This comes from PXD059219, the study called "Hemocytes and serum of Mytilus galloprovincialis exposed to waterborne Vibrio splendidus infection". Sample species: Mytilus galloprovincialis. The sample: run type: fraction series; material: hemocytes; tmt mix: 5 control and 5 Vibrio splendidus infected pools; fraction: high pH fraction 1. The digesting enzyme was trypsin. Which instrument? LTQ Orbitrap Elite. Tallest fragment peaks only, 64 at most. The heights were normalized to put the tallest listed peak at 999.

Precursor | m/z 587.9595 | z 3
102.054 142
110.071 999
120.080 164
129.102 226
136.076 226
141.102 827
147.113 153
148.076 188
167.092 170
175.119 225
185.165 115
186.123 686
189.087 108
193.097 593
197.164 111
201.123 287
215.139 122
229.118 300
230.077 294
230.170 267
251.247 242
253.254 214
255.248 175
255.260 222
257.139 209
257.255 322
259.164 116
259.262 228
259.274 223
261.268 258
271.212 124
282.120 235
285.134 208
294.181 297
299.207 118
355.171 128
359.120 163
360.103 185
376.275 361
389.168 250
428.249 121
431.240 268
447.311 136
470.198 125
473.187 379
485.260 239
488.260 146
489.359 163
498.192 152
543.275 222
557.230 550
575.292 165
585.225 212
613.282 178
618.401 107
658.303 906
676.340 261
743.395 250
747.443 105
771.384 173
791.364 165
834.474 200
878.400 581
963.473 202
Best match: [Carbamidomethyl]-KLEDDIISDTSGHFK
Match probability: 55%
Not ruled out: K[Carbamidomethyl]LEDDIISDTSGHFK (prob. 35%)
The doubt is over which residue is modified.
Explained peaks (top candidate):
ion	m/z
y1	147.113
y2	294.181
y3	431.240
y4	488.260
y5	575.292
y6	676.340
y7	791.364
y8	878.400
b1	186.123
b2	299.207
b3	428.249
b4	543.275
b5	658.303
b6	771.384
y1-H2O	129.102
b2-H2O++	141.102
a2	271.212
a6	743.395
internal SGH	282.120
internal EDD	360.103
internal LEDD	473.187
immonium E	102.054
immonium H	110.071
immonium F	120.080